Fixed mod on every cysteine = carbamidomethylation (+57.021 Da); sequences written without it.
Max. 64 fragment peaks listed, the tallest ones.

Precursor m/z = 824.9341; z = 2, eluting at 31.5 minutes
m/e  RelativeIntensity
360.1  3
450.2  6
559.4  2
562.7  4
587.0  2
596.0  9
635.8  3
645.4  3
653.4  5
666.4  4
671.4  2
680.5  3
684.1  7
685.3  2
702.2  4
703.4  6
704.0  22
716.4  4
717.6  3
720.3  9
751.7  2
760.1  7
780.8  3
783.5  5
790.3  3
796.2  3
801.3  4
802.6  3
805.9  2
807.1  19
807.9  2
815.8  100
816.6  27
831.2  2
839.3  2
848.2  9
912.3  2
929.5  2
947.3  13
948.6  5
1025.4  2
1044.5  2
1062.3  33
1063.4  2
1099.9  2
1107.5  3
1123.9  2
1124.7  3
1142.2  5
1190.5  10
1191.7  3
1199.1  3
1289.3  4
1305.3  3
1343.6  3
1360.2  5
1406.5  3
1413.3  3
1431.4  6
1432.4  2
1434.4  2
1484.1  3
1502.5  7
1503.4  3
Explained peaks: 360.1 y4 | 720.3 y7 | 848.2 y8 | 947.3 y9 | 1062.3 y10 | 1190.5 y11 | 596.0 y11++ | 653.4 y12++ | 1406.5 y13 | 704.0 y13++ | 587.0 b5 | 801.3 b7 | 1289.3 b11 | 1431.4 b13 | 831.2 y8-NH3 | 1044.5 y10-H2O | 684.1 b6-H2O | 912.3 b8-NH3 | 1025.4 b9-H2O | 815.8 parent-H2O++ | 1063.4 y10 isotope | 1191.7 y11 isotope | 1432.4 b13 isotope
Possible identities:
1. EITDKDVQNVFAAAK (very high, 99%)
Elemental formula: C72H117N19O25 | Monoisotopic mass: 1647.8468 Da | Error: +4.1 ppm | Bond coverage: 9 of 14 | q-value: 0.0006 | Organism: Trichococcus patagoniensis | Neutral mass: 1647.854 Da

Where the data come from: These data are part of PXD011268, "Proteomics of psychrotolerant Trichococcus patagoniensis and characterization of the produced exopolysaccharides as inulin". Sample from Trichococcus patagoniensis. Experimental condition: strain: DSM 18806T; material: cells; treatment: growth at 0 °C; extract: French press lysate, in-gel tryptic digest; fraction: gel slice c. Digest: trypsin. Fragmentation: CID; instrument: LTQ Orbitrap. Expect fragment mass errors of up to 0.5 m/z.